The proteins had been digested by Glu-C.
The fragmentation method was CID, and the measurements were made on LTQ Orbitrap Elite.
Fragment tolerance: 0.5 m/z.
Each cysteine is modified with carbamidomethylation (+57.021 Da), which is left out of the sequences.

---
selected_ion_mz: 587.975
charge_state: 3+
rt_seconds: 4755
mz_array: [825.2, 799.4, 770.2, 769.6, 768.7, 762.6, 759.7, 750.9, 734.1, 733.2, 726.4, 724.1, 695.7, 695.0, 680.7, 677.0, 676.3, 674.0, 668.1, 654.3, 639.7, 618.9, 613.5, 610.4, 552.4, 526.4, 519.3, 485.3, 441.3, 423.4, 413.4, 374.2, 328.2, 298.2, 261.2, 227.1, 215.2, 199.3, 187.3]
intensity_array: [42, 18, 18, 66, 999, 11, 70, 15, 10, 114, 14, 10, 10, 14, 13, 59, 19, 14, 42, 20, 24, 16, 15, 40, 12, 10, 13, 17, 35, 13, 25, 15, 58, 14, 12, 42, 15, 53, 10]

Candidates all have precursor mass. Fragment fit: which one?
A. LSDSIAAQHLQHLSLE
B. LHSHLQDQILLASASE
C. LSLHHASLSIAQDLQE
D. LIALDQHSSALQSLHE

Best fit: D
b and y ions that find a matching peak: 8 for A, 1 for B, 1 for C and 15 for D.

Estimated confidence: 0.99
Annotated peaks: 733.2: y13^2, 768.7: y14^2, 825.2: y15^2, 227.1: b2, 654.3: b6, 639.7: b12^2, 199.3: a2